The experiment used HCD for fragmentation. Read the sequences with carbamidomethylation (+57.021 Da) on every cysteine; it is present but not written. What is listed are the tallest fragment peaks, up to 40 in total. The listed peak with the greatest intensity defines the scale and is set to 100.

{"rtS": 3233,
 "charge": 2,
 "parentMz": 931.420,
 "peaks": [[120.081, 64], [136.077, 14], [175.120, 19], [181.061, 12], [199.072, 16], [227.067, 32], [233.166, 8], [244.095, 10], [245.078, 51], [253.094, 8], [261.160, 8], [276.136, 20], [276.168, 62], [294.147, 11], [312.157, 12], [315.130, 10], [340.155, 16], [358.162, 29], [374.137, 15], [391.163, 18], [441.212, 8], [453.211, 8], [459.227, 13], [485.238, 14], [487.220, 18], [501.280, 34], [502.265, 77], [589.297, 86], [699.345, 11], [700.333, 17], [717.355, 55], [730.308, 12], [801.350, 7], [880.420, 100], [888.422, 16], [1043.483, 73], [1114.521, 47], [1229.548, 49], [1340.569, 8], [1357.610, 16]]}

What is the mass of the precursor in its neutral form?
Taking the proton mass 1.00728 off the m/z and then multiplying by 2 gives 1860.825 Da.

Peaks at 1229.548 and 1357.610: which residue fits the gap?
Between the peaks lies a gap of 128.062, matching glutamine (Q), for which the residue mass is 128.059.

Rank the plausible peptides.
EDLFQDAYYQSPETR (99%)

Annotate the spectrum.
175.120 [y1], 276.168 [y2], 502.265 [y4], 589.297 [y5], 717.355 [y6], 880.420 [y7], 1043.483 [y8], 1114.521 [y9], 1229.548 [y10], 1357.610 [y11], 245.078 [b2], 358.162 [b3], 485.238 [y4-NH3], 699.345 [y6-H2O], 700.333 [y6-NH3], 1340.569 [y11-NH3], 227.067 [b2-H2O], 340.155 [b3-H2O], 487.220 [b4-H2O], 730.308 [b6-H2O], 801.350 [b7-H2O], 233.166 [internal LF-CO], 244.095 [internal QD], 261.160 [internal LF], 276.136 [internal FQ], 315.130 [internal QDA], 391.163 [internal FQD], 120.081 [imm F], 136.077 [imm Y]